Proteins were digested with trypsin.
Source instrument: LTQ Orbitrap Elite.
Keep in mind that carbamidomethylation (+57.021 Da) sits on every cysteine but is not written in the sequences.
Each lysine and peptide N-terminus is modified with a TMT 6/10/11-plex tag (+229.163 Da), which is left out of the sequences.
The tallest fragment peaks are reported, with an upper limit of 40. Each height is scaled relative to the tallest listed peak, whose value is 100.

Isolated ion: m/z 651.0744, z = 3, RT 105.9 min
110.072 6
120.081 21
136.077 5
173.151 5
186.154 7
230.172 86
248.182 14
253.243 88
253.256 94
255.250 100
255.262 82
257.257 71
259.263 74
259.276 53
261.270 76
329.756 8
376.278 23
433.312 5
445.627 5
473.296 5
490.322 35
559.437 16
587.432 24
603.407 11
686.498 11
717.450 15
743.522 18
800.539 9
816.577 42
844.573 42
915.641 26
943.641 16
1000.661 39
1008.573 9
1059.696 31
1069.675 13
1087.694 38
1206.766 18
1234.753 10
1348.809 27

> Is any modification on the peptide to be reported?
Negative.

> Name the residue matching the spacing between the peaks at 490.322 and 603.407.
Gap: 113.085 | Match: leucine or isoleucine (L/I) | Residue mass: 113.084

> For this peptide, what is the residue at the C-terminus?
Residue: lysine (K).

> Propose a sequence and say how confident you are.
KVGTVGSFNLNK
P(correct): 0.99

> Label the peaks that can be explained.
ion	m/z
imm(F)	120.081
intact tag	230.172
y1	376.278
y2-NH3	473.296
y2	490.322
a1	559.437
b1	587.432
y3	603.407
b2	686.498
y4	717.450
b3	743.522
a4	816.577
b4	844.573
a5	915.641
b5	943.641
b6	1000.661
y7	1008.573
a7	1059.696
b7-H2O	1069.675
b7	1087.694
a8	1206.766
b8	1234.753
b9	1348.809

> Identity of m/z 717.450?
The ion y4 gives the peak at m/z 717.450; it corresponds to the last 4 residues (NLNK), charge 1+.

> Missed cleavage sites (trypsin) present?
The missed-cleavage count is 1, with no cut after K1.